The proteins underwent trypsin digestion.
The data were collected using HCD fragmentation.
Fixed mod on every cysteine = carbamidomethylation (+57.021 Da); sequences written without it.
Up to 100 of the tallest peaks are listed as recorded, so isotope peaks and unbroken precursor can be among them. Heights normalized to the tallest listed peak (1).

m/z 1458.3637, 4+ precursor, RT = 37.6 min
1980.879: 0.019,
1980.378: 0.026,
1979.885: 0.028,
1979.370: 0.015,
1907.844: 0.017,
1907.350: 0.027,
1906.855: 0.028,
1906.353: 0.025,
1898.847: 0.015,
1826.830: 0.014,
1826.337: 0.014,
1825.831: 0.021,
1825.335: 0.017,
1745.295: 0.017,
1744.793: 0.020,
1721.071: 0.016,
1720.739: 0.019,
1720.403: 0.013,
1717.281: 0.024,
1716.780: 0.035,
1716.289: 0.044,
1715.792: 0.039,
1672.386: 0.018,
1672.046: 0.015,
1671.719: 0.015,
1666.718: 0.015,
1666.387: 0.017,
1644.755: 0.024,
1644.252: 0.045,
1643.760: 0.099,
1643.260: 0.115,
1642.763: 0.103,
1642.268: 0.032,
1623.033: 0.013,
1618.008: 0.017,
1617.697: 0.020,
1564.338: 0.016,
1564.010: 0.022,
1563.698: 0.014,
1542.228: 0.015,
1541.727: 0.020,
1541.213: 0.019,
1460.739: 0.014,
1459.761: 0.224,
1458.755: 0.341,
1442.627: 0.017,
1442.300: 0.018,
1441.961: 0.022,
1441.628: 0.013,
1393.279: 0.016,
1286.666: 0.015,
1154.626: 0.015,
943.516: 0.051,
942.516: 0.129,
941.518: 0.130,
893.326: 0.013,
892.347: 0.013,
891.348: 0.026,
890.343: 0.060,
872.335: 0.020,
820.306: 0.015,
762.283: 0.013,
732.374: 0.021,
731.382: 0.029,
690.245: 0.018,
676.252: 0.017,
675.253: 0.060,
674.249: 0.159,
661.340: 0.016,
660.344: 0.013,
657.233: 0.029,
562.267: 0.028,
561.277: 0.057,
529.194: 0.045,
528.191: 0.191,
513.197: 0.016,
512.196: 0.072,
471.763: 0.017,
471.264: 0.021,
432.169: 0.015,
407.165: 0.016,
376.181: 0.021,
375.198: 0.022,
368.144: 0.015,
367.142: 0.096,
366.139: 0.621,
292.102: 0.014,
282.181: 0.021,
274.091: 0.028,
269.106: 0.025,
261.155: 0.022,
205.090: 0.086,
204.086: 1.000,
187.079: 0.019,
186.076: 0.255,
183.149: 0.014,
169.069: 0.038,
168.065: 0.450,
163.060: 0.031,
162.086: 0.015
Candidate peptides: unknown
Observed mass: 5829.426 Da